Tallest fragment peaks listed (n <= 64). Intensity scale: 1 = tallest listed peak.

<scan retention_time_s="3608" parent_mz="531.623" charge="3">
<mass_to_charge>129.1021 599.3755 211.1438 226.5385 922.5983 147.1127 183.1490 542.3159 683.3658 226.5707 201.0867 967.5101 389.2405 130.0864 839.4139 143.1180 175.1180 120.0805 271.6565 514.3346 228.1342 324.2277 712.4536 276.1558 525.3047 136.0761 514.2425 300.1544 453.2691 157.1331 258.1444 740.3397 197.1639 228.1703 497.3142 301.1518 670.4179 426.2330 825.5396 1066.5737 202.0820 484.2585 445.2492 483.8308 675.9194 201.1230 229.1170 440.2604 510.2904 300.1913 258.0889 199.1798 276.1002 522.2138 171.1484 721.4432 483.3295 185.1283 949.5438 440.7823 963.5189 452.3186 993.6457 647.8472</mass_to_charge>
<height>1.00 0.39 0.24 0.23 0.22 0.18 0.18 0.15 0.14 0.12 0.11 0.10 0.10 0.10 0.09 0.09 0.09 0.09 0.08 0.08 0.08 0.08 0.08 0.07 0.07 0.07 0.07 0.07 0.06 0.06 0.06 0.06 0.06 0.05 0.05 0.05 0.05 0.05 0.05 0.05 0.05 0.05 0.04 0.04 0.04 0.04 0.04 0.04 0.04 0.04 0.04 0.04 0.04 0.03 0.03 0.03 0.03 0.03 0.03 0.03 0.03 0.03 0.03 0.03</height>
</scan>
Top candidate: GGLAEVVKVDDYTVK
How sure: 99%
PTMs: none
Formula: C71H117N17O24
Matched intensity: 35%
Bond coverage: 8 of 14
Source protein: ABC transporter substrate-binding protein (CBS1_02595, A0ABX5QQR4)
Protein positions: 126-140
Taxon: Fervidobacterium changbaicum
Precursor neutral mass: 1591.847 Da
Stretches of unproven order: G1-L3, E5-V6, Y12-V14
Fragment assignments:
147.11: y1
510.29: y4
740.34: y6
839.41: y7
967.51: y8
484.26: y8(2+)
1066.57: y9
647.85: y11(2+)
683.37: y12(2+)
228.13: b3
129.10: y1-18
130.09: y1-17
228.17: y2-18
136.08: immonium Y

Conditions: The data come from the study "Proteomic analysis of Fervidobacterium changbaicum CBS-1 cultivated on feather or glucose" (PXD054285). Sample origin: Fervidobacterium changbaicum. Recorded for this sample: strain: CBS-1; genome: CP026721. Peptides were produced with trypsin as the protease. MS/MS acquired on Orbitrap Exploris 480.